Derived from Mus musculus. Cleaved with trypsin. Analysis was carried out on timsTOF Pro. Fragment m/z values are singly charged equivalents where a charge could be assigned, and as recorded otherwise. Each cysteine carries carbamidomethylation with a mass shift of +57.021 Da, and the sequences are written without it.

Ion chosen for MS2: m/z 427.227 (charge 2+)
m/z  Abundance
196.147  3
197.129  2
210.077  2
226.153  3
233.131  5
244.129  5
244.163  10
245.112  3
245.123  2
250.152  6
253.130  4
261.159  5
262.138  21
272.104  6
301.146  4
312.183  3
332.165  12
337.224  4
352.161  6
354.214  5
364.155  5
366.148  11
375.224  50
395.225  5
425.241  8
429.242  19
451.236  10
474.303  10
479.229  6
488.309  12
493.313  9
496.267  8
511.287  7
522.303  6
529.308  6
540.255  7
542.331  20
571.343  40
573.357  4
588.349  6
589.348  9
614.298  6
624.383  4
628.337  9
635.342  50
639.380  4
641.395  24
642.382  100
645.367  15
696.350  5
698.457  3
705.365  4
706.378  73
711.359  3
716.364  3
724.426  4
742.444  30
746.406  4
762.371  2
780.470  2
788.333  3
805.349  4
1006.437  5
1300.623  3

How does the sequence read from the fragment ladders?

The uncharged mass of the precursor at m/z 427.227 (2+) is 852.439 Da.

y ions: C-terminus first, starting mass water plus a proton (19.018):
y2 262.138: +243.120 = a gap that fits D + K, or G + W, or R + S (order open)
y3 375.224: +113.086 = L/I
y4 488.309: +113.085 = L/I
y5 635.342: +147.033 = M(+15.99)
y6 706.378: +71.036 = A
Delta (MH+ - last y): 147.07 = F

b ladder as read from the N-terminus, with a proton (1.007) as the base:
b? 366.148: +365.141 = a gap (residues unknown)
b? 479.229: +113.081 = L/I
Subtract the last b ion from the whole peptide (MH+, less water): 356.21 = a gap (residues unknown)

These steps get as far as FAM[Oxidation]LL{243.120}, leaving the gaps open. Each L may be isoleucine.

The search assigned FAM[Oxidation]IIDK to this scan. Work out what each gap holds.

DK weighs 243.122, for the gap of 243.120.
Calculated mass 852.442 Da; observed 852.439 Da.

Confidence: 0.99
Annotated peaks:
  262.138 y2
  375.224 y3
  488.309 y4
  635.342 y5
  706.378 y6
  366.148 b3
  479.229 b4
  244.129 y2-18
  245.112 y2-17
  571.343 y5-64
  642.382 y6-64
  451.236 a4
  332.165 AM[Oxidation]I internal